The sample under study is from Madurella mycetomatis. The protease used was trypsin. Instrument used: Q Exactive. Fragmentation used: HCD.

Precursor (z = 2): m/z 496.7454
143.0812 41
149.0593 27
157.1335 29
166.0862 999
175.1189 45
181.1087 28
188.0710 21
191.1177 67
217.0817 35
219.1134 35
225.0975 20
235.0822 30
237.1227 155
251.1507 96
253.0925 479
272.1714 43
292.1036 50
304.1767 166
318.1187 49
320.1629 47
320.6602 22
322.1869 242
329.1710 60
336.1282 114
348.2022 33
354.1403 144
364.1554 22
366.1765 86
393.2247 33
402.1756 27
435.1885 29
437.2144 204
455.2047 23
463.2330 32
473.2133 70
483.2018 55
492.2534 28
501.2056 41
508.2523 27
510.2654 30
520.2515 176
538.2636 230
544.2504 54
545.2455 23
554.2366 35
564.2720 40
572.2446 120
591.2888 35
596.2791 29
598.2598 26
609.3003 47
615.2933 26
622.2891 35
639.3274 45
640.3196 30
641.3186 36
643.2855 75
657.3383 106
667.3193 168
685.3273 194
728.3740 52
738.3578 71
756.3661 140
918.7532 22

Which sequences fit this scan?
ALHDTFAAF
Posterior probability: 99%
Next best: none found

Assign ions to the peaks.
166.0862  y1
237.1227  y2
322.1869  b3
437.2144  b4
219.1134  b4(2+)
538.2636  b5
685.3273  b6
756.3661  b7
304.1767  b3-H2O
520.2515  b5-H2O
667.3193  b6-H2O
738.3578  b7-H2O
157.1335  a2
510.2654  a5
657.3383  a6
728.3740  a7
143.0812  int(AA)
217.0817  int(DT)
225.0975  int(HD-CO)
251.1507  int(LH)
253.0925  int(HD)
320.1629  int(TFA)
336.1282  int(HDT-H2O)
354.1403  int(HDT)
366.1765  int(LHD)
435.1885  int(DTFA)
501.2056  int(HDTF)

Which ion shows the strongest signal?
It is y1 at m/z 166.0862: the last residue (F), charge 1+.